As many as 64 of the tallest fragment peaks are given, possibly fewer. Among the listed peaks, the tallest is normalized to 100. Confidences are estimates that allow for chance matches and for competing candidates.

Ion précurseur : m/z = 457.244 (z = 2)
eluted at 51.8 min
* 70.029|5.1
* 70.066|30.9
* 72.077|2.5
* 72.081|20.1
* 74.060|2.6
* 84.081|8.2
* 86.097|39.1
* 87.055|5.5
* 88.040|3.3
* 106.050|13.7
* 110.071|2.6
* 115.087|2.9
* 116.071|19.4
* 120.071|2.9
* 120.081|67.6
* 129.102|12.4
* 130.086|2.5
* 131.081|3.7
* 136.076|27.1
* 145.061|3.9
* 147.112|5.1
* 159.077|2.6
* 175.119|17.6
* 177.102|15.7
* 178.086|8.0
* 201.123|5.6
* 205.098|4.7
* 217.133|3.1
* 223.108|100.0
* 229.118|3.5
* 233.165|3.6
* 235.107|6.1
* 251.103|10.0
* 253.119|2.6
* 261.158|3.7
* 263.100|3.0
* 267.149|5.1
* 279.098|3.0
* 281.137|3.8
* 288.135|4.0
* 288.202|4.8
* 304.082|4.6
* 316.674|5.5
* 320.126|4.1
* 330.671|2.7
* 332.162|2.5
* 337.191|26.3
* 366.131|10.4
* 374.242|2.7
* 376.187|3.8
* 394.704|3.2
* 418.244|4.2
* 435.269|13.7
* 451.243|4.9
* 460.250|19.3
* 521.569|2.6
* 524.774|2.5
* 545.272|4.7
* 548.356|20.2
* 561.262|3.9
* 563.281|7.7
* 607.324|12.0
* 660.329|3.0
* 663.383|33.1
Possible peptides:
* SYDIFIR (0.99)
Formula: C43H64N10O12 | Monoisotopic mass: 912.4705 Da | Bonds covered: 5 of 6 | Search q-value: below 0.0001 | Measured neutral mass: 912.473 Da | Order not shown by the fragments: S1-Y2
Peak identities: 175.119: y1 | 288.202: y2 | 435.269: y3 | 548.356: y4 | 663.383: y5 | 251.103: b2 | 366.131: b3 | 418.244: y3-NH3 | 223.108: a2 | 201.123: int. DI-CO | 229.118: int. DI | 233.165: int. IF-CO | 261.158: int. IF | 279.098: int. YD | 374.242: int. IFI | 376.187: int. DIF | 86.097: imm(L/I) | 88.040: imm(D) | 120.081: imm(F) | 136.076: imm(Y)

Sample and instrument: The sample originates from Maribacter sp. MAR_2009_72. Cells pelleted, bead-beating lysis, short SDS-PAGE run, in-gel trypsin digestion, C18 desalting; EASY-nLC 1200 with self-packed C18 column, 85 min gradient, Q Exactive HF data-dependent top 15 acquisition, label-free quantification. Conditions of this sample: strain: MAR_2009_72 (DSM 29384); material: cells; medium: HaHa_100V with 0.3 g/L casamino acids; treatment: galactose; dose: 2 g/L; time: harvest at OD600 0.25. The protease here was trypsin. Peptides were fragmented with HCD and the spectra were recorded on Q Exactive HF.